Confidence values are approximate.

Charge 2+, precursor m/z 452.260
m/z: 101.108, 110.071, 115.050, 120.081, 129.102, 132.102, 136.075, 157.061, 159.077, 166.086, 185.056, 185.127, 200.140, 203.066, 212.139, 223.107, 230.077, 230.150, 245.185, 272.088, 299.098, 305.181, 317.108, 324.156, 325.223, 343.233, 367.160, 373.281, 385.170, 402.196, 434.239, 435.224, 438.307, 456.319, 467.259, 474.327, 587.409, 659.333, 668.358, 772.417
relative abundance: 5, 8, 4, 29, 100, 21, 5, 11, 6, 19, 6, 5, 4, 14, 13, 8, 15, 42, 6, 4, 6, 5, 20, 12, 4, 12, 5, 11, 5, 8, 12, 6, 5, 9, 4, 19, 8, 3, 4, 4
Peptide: SDNTLKLL, probability 0.85; or SDNLTKLL, probability 0.05; or NSDTLKLL, probability 0.05
Modified residues: none
Monoisotopic mass: 902.5073 Da
Intensity explained: 27%
Protein: Alpha-1,3-mannosyl-glycoprotein 4-beta-N-acetylglucosaminyltransferase A (MGAT4A, Q9UM21)
Residues: 87-94
Species: Homo sapiens
Precursor neutral mass: 902.505 Da
Residues the ladder does not order: S1-D2, T4-L5
Fragment assignments (top candidate): 101.108: Imm-K; 132.102: y1; 185.056: b2-H2O; 203.066: b2; 245.185: y2; 299.098: b3-H2O; 317.108: b3; 325.223: int TLK-H2O; 343.233: int TLK; 373.281: y3; 456.319: int TLKL; 587.409: y5; 659.333: b6; 772.417: b7

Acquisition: This sample is of Homo sapiens origin. Experimental condition: material: prefrontal cortex, sarkosyl-insoluble filament extract; clinical group: FTLD-TDP type C; extract: sarkosyl-insoluble, chymotrypsin digest; fraction: 2. The peptides come from proteins digested with chymotrypsin. Spectra were recorded on Q Exactive Plus using HCD fragmentation.